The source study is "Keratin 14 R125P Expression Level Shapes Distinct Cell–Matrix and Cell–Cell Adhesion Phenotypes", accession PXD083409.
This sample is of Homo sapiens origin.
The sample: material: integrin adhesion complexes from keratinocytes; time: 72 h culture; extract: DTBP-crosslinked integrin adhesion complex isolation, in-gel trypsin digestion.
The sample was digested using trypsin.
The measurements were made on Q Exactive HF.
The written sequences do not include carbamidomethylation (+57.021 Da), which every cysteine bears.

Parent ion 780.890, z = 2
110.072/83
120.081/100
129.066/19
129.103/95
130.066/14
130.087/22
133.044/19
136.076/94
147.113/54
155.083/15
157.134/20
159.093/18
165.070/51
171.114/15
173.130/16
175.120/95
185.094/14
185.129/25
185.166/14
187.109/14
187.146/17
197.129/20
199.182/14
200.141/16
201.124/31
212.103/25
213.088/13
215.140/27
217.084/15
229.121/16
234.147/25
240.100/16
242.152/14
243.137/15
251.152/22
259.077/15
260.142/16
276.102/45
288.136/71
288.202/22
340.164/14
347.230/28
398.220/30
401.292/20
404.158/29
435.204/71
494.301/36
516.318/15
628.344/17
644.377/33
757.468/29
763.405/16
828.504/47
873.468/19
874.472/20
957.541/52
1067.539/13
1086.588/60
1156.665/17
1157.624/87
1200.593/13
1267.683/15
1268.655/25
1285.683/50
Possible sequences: {"M[+15.9949]QQAEQ[+0.9840]ALQDILR": 0.99}
Modifications: oxidation on M1 and deamidation on Q6
Explained intensity: 34%
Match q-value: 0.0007
Species: Homo sapiens
Order not shown by the fragments: M1-Q2
Fragment annotation: 175.120 y1; 212.103 b2-CH4SO; 259.077 b2-NH3; 276.102 b2; 288.202 y2; 340.164 b3-CH4SO; 401.292 y3; 404.158 b3; 516.318 y4; 644.377 y5; 757.468 y6; 828.504 y7; 957.541 y8; 1086.588 y9; 1157.624 y10; 1267.683 y11-H2O; 1268.655 y11-NH3; 1285.683 y11